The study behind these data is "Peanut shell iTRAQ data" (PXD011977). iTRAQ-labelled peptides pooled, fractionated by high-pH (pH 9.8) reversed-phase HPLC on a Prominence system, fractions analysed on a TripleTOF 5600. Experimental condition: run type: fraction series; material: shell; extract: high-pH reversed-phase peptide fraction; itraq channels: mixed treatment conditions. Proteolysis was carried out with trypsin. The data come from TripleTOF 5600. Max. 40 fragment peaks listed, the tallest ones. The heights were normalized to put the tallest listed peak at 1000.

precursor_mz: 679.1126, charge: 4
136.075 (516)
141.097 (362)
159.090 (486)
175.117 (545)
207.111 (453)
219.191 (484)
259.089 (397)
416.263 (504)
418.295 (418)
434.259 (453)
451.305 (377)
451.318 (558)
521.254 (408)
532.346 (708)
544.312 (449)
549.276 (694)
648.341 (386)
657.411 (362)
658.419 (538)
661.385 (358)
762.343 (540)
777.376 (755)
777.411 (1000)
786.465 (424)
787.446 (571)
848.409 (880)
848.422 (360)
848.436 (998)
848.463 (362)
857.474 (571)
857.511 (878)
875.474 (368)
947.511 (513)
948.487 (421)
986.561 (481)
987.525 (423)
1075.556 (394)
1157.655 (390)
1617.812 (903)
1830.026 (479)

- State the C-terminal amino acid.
  The residue is arginine (R).

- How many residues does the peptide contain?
  Peptide length = 23 residues.

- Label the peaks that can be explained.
  y1 +R at 175.117, y3 +QL at 416.263, y4 +Q at 544.312, y5 +L at 657.411, y7 +AE at 857.474, b1 +[iTRAQ8plex]-E at 434.259, b2 +D at 549.276, b3 +V at 648.341, b5 +EA at 848.436, b6 +V at 947.511, b7 +Q at 1075.556, y17-NH3^2+ at 875.474

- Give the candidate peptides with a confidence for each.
  [iTRAQ8plex]-EDVEAVQISGGPAGLEAELQQLR
Confidence: 0.99